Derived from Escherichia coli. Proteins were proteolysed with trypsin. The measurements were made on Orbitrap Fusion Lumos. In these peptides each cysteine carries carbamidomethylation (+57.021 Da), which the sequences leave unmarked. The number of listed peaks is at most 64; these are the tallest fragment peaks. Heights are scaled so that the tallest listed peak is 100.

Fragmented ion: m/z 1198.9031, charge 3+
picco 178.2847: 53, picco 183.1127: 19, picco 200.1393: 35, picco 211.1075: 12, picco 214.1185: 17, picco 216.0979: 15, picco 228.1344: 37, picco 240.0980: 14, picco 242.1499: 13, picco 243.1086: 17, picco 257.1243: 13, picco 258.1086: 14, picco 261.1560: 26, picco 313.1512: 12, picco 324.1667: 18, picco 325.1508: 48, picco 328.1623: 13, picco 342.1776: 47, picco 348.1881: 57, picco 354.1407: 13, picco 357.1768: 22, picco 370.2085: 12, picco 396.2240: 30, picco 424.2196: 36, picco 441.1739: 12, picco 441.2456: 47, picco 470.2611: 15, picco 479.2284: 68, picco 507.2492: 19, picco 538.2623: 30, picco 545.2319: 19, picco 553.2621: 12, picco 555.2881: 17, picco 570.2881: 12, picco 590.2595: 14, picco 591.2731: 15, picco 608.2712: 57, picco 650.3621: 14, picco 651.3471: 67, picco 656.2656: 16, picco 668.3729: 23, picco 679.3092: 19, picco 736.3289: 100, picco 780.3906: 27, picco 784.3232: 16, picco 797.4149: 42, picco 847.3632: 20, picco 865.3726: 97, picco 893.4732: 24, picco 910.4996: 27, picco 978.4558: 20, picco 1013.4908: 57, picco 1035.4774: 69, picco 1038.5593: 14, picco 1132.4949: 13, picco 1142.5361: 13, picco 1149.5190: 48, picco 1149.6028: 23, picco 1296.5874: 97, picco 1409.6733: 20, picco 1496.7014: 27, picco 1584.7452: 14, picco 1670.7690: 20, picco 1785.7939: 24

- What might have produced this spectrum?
  - QVNVNLELQQSSQNQVDSSSIFNGIEGAEMSNK [near certain]

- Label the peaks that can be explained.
  a2 (200.1393) | b2-NH3 (211.1075) | int(VN) (214.1185) | int(QS) (216.0979) | b2 (228.1344) | int(EGA-H2O) (240.0980) | int(LQ) (242.1499) | int(QN) (243.1086) | int(QQ) (257.1243) | int(EGA) (258.1086) | y2 (261.1560) | b3-H2O (324.1667) | b3-NH3 (325.1508) | int(NVN) (328.1623) | b3 (342.1776) | y3 (348.1881) | int(NLE) (357.1768) | int(LQQ) (370.2085) | b4-NH3 (424.2196) | b4 (441.2456) | int(NLEL) (470.2611) | y4 (479.2284) | b5-NH3 (538.2623) | b5 (555.2881) | y5-H2O (590.2595) | y5 (608.2712) | b6-H2O (650.3621) | b6-NH3 (651.3471) | b6 (668.3729) | y6 (679.3092) | y7 (736.3289) | b7-NH3 (780.3906) | b7 (797.4149) | y8-H2O (847.3632) | y8 (865.3726) | b8-NH3 (893.4732) | b8 (910.4996) | y9 (978.4558) | y10 (1035.4774) | b9 (1038.5593) | y11-NH3 (1132.4949) | y11 (1149.5190) | y12 (1296.5874) | y13 (1409.6733) | y14 (1496.7014) | y16 (1670.7690) | y17 (1785.7939)

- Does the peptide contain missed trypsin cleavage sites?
  There are none.

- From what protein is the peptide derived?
  Periplasmic serine endoprotease DegP (degP, P0C0V1), residues 373 to 405.

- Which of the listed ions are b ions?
  b2, b3, b4, b5, b6, b7, b8 and b9.

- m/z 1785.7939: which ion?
  m/z 1785.7939 is due to y17, that is, the last 17 residues (DSSSIFNGIEGAEMSNK), charge 1+.